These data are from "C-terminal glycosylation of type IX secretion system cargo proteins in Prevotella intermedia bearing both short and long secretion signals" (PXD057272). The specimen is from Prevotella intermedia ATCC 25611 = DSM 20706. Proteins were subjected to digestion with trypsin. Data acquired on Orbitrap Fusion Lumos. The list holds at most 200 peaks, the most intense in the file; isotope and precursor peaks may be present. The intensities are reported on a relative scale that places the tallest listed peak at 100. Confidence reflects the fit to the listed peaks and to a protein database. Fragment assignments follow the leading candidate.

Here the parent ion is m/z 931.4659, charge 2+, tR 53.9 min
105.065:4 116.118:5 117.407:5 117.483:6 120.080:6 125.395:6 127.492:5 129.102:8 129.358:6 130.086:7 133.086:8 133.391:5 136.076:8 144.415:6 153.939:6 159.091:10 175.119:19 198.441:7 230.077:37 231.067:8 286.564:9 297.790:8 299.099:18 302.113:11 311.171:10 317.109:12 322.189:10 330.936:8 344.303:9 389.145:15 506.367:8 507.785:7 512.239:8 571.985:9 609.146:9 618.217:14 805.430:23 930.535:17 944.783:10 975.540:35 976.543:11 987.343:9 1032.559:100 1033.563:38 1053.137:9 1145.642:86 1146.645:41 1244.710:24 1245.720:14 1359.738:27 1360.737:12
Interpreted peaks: 175.12 (y1) | 322.19 (y2) | 805.43 (y6) | 975.54 (y8) | 1032.56 (y9) | 1145.64 (y10) | 1244.71 (y11) | 1359.74 (y12) | 230.08 (b2) | 317.11 (b3) | 618.22 (b5) | 299.10 (b3-H2O) | 302.11 (internal WD) | 389.15 (internal DSW) | 120.08 (imm F) | 159.09 (imm W) | 976.54 (y8 13C) | 1033.56 (y9 13C) | 1146.65 (y10 13C) | 1245.72 (y11 13C) | 1360.74 (y12 13C)
Peptide: NDSWDVLGGINLQQFR - confident, 99%
PTMs: none
Calculated monoisotopic mass: 1860.9119 Da
Mass error: +2.9 ppm
Matched intensity: 71%
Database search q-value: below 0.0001
Observed mass: 1860.917 Da
Order taken from the database: N1-D2, G9-I10, N11-Q14